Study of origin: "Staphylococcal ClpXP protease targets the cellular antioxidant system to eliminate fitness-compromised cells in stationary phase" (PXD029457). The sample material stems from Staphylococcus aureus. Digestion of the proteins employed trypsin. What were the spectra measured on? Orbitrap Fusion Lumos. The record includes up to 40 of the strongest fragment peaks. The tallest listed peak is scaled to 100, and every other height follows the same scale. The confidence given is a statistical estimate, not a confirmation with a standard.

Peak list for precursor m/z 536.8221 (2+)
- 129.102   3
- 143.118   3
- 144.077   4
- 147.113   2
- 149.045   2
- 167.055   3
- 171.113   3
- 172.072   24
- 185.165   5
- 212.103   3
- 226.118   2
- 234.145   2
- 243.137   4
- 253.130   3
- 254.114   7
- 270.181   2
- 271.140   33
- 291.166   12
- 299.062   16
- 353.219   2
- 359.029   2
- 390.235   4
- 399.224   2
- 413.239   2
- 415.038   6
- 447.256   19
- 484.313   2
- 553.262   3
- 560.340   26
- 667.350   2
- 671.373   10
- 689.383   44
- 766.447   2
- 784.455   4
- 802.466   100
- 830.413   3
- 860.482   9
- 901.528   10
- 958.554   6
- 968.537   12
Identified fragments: 147.113 is y1+ +K | 291.166 is y3+ +SG | 860.482 is y10+ | 270.181 is b3+ +VIG | 484.313 is b5+ +LT | 129.102 is y1-H2O+ | 185.165 is a2+
ID: VIGLTGGIASGK, probability 0.90
Calculated mass: 1071.6288 Da
Share of listed intensity explained: 8%
Source protein: Dephospho-CoA kinase (coaE, P63830)
Observed mass: 1071.630 Da
Probable second peptide in the scan: NGVIELGVGSK [z=2] - 172.072 is b2+ | 234.145 is y2+ | 271.140 is b3+ | 390.235 is y4+ | 447.256 is y5+ | 560.340 is y6+ | 689.383 is y7+ | 802.466 is y8+ | 958.554 is y10+